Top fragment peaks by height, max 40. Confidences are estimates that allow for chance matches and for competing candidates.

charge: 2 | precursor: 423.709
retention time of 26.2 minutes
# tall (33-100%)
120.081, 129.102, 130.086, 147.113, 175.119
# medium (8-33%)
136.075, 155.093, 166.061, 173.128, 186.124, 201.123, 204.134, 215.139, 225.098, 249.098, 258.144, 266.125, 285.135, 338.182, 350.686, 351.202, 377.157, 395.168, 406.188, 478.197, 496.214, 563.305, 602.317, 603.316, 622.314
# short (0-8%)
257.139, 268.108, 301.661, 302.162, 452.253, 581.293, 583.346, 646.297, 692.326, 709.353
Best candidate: HQETFGK - confident, 99%
Modified residues: none
Calculated mass: 845.4032 Da
Share of listed intensity explained: 59%
Cleavages seen: 6 of 6
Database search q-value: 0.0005
Measured neutral mass: 845.403 Da
Order taken from the database: none
Interpreted peaks:
y1-H2O: 129.102
y1: 147.113
imm(F): 120.081
y1-NH3: 130.086
y2: 204.134
b2: 266.125
b2-NH3: 249.098
y2-H2O: 186.124
b4: 496.214
b3-H2O: 377.157
b3: 395.168
y3: 351.202
y6-NH3: 692.326
y5: 581.293
y4: 452.253
y6: 709.353

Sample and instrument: The study covers Homo sapiens and Mus musculus. Proteins were proteolysed with trypsin. Data acquired on Orbitrap Exploris 480.